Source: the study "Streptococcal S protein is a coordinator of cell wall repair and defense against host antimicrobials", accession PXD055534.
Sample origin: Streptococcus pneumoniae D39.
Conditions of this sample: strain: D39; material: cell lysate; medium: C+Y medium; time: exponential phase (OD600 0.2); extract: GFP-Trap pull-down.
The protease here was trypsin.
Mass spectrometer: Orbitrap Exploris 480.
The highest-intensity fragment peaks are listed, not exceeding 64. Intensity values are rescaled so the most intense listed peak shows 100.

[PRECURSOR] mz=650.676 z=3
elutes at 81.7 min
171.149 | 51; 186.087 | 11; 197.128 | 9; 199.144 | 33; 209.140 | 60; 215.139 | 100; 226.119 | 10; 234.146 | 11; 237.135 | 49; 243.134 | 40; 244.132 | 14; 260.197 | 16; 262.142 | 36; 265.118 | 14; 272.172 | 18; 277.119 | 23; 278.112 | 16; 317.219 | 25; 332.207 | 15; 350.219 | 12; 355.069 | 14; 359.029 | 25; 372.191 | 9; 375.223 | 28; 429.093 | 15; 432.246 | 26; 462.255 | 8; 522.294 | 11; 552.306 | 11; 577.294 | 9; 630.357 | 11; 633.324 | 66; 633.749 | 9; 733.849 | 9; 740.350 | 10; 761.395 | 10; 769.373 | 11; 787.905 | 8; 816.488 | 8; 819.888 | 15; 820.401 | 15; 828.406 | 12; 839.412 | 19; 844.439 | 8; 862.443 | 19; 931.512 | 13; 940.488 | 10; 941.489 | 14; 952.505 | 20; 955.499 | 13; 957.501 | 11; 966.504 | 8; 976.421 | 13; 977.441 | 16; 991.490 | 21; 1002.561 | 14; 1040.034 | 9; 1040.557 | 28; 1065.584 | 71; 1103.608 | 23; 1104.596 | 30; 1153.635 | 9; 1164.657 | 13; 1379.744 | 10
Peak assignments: 171.149 (a2), 199.144 (b2), 991.490 (y8), 862.443 (y7), 272.172 (y2), 819.888 (y14^2), 769.373 (y13^2), 630.357 (y5), 761.395 (y6), 733.849 (y12^2), 372.191 (y6-18^2), 844.439 (y7-18)
Suggested sequence: VVITATNM[Oxidation]LETMTEKPR
Estimated confidence: 0.99
Modifications: oxidation on M8; Calculated monoisotopic mass: 1948.9962 Da; Cleavages seen: 9 of 16; Source protein: Pyruvate kinase (pyk, A0A0H2ZQE0); Precursor neutral mass: 1949.006 Da; Stretches of unproven order: T6-L9, T13-K15, P16-R17